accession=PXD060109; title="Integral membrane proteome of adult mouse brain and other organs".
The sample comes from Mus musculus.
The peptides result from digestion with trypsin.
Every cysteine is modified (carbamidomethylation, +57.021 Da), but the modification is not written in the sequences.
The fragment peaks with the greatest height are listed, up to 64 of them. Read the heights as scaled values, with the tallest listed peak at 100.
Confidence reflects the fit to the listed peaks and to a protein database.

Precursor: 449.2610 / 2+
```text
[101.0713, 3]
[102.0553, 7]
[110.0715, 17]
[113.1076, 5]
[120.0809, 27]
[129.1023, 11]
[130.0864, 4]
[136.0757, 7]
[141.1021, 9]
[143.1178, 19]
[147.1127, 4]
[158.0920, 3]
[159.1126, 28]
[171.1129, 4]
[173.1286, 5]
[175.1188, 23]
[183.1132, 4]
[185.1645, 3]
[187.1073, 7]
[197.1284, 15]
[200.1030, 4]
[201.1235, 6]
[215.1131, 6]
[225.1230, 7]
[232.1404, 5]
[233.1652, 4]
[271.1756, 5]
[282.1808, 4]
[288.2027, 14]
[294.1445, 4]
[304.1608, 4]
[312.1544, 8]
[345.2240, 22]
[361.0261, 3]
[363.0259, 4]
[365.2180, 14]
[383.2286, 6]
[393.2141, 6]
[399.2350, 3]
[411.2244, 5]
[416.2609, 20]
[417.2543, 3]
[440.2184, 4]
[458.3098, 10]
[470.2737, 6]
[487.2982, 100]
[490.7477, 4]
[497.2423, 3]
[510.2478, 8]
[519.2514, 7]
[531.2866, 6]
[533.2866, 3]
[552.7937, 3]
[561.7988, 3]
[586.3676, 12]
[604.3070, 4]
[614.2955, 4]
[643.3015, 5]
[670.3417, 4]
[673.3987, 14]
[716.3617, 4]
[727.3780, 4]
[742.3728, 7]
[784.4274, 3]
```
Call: (pyro)-QLSVAQLR
Estimated probability: 99%
PTMs: cyclisation to pyroglutamate on the N-terminus; Elemental formula: C39H68N12O12; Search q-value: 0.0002; Taxon: Mus musculus; Order taken from the database: Q1-L2
Marked peaks: 487.2982 y4; 159.1126 internal SV-CO; 175.1188 y1; 416.2609 y3; 143.1178 internal VA-CO; 197.1284 a2; 288.2027 y2; 673.3987 y6; 586.3676 y5; 312.1544 b3; 187.1073 internal SV; 225.1230 b2; 393.2141 b4-H2O; 470.2737 y4-NH3; 383.2286 a4; 201.1235 internal LS; 173.1286 internal LS-CO; 411.2244 b4; 271.1756 y2-NH3; 200.1030 internal AQ; 171.1129 internal VA; 183.1132 internal LS-H2O; 294.1445 b3-H2O; 101.0713 Imm-Q; 158.0920 y1-NH3; 399.2350 y3-NH3